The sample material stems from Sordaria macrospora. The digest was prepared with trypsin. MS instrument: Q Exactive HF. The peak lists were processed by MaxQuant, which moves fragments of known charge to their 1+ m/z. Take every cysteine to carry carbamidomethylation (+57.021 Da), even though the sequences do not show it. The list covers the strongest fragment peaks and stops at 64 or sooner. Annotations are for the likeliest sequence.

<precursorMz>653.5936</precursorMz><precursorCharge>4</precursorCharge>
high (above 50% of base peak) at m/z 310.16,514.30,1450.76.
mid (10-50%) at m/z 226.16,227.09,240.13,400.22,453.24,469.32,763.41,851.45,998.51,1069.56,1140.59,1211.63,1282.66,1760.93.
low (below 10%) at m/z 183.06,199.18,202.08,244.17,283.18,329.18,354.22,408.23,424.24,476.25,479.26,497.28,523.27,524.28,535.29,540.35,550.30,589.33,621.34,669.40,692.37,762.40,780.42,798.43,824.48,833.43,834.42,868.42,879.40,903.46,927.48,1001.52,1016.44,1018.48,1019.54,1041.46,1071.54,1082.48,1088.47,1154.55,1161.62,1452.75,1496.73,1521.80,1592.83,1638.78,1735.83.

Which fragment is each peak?
y2 +PK: 244.17
y4 +PK: 469.32
y5 +A: 540.35
y6 +E: 669.40
y7 +E: 798.43
y8 +E: 927.48
y9 +A: 998.51
y10 +A: 1069.56
y10 2+: 535.29
y11 +A: 1140.59
y12 +A: 1211.63
y13 +A: 1282.66
y15 +PA: 1450.76
y16 +A: 1521.80
y17 +A: 1592.83
y19 +PA: 1760.93
b3 +KAE: 329.18
b4 +A: 400.22
b5 +P: 497.28
b6 +K[+226.0776]: 851.45
b8 +PA: 1019.54
b10 +AA: 1161.62
y2-H2O: 226.16
y7-H2O: 780.42
b5-H2O: 479.26
b5-H2O 2+: 240.13
b6-H2O: 833.43
b6-NH3: 834.42
b8-H2O: 1001.52
internal-PAAAP: 408.23
internal-PAAAAA: 453.24
internal-APK[+226.0776]: 523.27
internal-PK[+226.0776]PAAA: 762.40

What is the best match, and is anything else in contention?
KAEAPK[+226.0776]PAAAPAAAAAAEEEAPKPK (very likely)

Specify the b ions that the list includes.
b3, b4, b5, b6, b8 and b10.

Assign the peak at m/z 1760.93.
That peak, m/z 1760.93, is y19: the last 19 residues (PAAAPAAAAAAEEEAPKPK), charge 1+.

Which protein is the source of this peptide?
Uncharacterized protein (SMACR_02671, A0A8S9A356), residues 220 to 244.

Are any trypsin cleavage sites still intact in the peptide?
1 missed: after K1.